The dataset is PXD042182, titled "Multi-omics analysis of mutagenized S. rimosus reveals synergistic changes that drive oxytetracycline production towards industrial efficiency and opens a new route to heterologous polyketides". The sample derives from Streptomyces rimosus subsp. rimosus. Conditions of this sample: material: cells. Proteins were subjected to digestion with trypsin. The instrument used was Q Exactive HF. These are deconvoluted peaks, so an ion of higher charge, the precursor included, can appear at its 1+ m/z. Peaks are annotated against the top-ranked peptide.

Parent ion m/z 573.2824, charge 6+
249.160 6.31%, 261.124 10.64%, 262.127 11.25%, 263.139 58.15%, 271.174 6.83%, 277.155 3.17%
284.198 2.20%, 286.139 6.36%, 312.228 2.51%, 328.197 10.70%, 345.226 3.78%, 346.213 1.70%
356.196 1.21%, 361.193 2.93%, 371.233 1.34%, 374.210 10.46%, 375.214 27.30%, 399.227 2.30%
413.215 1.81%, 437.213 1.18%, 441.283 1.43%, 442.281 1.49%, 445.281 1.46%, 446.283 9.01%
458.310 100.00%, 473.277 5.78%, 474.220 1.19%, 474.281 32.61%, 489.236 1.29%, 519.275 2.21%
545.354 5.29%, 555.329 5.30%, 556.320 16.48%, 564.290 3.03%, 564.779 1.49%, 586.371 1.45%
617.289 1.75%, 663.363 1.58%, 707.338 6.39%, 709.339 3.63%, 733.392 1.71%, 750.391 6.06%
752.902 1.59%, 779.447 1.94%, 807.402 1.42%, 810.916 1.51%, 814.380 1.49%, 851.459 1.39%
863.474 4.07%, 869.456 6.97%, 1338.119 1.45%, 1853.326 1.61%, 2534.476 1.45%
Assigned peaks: 519.28 [y5] | 707.34 [y7] | 807.40 [y17++] | 617.29 [b12++] | 750.39 [y16-NH3++]
Ranked matches:
#1 TPGHPEYGHTVGVETTTGPLGQGVANAVGMAMAAR (possible)
Observed mass: 3433.651 Da